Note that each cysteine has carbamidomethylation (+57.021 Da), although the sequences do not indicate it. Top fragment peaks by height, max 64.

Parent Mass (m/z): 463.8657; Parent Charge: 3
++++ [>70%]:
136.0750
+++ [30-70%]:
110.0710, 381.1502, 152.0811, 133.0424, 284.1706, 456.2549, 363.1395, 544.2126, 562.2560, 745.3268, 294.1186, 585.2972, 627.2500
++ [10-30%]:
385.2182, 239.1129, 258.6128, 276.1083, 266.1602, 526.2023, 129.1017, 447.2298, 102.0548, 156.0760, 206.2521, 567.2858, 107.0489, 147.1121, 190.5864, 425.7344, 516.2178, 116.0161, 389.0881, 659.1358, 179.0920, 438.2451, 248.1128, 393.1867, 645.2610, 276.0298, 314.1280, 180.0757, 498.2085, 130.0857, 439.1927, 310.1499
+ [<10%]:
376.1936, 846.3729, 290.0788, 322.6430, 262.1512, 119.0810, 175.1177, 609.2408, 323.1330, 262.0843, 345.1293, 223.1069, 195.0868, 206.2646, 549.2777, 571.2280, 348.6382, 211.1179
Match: [+42.0106]-HNSYTCEATHK
Confidence: probable
Modifications: acetylation on the N-terminus | Monoisotopic mass: 1388.5779 Da | Matched intensity: 72% | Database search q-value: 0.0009
Interpreted peaks: {"102.0548": "immonium E", "110.0710": "immonium H", "129.1017": "y1-H2O", "130.0857": "y1-NH3", "133.0424": "immonium C(cam)", "136.0750": "immonium Y", "147.1121": "y1", "152.0811": "a1", "180.0757": "b1", "211.1179": "internal-TH-CO", "239.1129": "internal-TH", "262.0843": "internal-TC", "266.1602": "y2-H2O", "276.1083": "b2-H2O", "284.1706": "y2", "290.0788": "internal-CE", "294.1186": "b2", "310.1499": "internal-ATH", "314.1280": "b5-H2O 2+", "323.1330": "b5 2+", "363.1395": "b3-H2O", "381.1502": "b3", "385.2182": "y3", "438.2451": "y4-H2O", "439.1927": "internal-EATH", "456.2549": "y4", "516.2178": "a4", "526.2023": "b4-H2O", "544.2126": "b4", "567.2858": "y5-H2O", "585.2972": "y5", "627.2500": "b5-H2O", "645.2610": "b5", "745.3268": "y6", "846.3729": "y7"}

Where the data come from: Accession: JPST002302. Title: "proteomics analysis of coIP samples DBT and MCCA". Material from Mus musculus was analysed. Recorded for this sample: treatment: anti-DBT antibody pull-down. Digested with trypsin. Fragmentation was carried out by HCD, with Q Exactive as the instrument.